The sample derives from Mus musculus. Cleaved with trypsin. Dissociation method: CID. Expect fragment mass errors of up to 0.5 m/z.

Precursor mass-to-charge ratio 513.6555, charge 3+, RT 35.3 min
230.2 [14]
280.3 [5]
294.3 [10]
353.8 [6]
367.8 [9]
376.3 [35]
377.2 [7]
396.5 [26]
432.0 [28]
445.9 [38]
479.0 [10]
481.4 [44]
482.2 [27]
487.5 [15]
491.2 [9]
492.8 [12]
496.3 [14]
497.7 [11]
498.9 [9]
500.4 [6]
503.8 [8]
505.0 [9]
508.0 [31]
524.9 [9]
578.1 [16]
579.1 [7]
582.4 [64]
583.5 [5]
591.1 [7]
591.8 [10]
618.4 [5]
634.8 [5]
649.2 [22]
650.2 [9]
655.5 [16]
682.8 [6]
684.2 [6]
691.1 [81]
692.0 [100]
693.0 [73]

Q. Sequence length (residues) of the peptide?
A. Residue count: 8.

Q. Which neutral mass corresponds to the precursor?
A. The neutral mass is 1537.945 Da, from (m/z − 1.00728) × 3.

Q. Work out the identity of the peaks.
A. 294.3 is b1^2+; 367.8 is b2^2+; 376.3 is y1; 377.2 is y1 isotope; 396.5 is b3^2+; 445.9 is b4^2+; 481.4 is b5^2+; 491.2 is y2; 508.0 is precursor-18^3+; 524.9 is b6^2+; 578.1 is y3; 579.1 is y3 isotope; 582.4 is b7^2+; 649.2 is y4; 650.2 is y4 isotope

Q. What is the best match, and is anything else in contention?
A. (+229.16)-K(+229.16)FGVASDK(+229.16)
Est. probability: 0.99
Other candidates: n/a